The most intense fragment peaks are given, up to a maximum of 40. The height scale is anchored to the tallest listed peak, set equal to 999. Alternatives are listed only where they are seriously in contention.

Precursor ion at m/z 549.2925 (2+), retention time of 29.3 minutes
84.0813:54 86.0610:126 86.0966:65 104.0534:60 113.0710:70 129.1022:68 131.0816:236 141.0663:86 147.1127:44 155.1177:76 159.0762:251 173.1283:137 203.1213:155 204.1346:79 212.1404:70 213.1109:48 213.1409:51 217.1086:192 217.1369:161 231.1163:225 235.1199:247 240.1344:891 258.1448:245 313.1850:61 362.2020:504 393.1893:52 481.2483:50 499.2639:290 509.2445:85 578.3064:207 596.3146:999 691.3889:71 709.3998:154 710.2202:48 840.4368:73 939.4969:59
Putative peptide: GTVMLPHGTGK, probability 99%
Mods: none
Calculated mass: 1096.5699 Da
Precursor mass error: +0.5 ppm
Explained intensity: 82%
Observed mass: 1096.570 Da
Order not shown by the fragments: G1-T2, G8-T9
What each peak is:
84.0813 54 imm(K-NH3)
86.0610 126 unassigned
86.0966 65 imm(L/I)
104.0534 60 imm(M)
113.0710 70 unassigned
129.1022 68 y1-H2O+
131.0816 236 a2+
141.0663 86 b2-H2O+
147.1127 44 y1+
155.1177 76 unassigned
159.0762 251 b2+
173.1283 137 unassigned
203.1213 155 internal-VM-CO
204.1346 79 y2+
212.1404 70 unassigned
213.1109 48 unassigned
213.1409 51 unassigned
217.1086 192 unassigned
217.1369 161 unassigned
231.1163 225 internal-VM
235.1199 247 internal-PH
240.1344 891 b3-H2O+
258.1448 245 b3+
313.1850 61 unassigned
362.2020 504 y4+
393.1893 52 internal-PHGT
481.2483 50 y5-H2O+
499.2639 290 y5+
509.2445 85 unassigned
578.3064 207 y6-H2O+
596.3146 999 y6+
691.3889 71 y7-H2O+
709.3998 154 y7+
710.2202 48 unassigned
840.4368 73 y8+
939.4969 59 y9+

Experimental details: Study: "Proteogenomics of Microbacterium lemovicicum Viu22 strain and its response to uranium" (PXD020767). The sample material stems from Microbacterium sp. LEw-1055. Conditions of this sample: strain: Viu22. Enzyme: trypsin. MS instrument: Q Exactive HF.